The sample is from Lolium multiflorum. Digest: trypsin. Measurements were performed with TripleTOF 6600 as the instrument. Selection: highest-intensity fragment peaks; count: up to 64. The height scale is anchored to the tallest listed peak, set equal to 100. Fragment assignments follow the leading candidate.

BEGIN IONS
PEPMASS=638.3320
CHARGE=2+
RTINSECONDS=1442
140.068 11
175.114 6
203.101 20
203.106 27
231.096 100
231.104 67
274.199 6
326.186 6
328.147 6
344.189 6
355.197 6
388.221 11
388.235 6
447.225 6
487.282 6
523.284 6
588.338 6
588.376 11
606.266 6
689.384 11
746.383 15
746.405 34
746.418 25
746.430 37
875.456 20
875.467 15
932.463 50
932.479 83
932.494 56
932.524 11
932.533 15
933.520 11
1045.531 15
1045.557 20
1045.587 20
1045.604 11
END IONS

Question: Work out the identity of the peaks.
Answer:
  175.114 y1 +R
  388.235 y3 +NV
  487.282 y4 +V
  588.338 y5 +T
  689.384 y6 +T
  746.418 y7 +G
  875.456 y8 +E
  932.479 y9 +G
  1045.557 y10 +I
  523.284 y10^2
  231.096 b2 +TE
  344.189 b3 +I
  203.101 a2

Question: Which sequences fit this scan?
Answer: TEIGEGTTVNVR [high, 99%]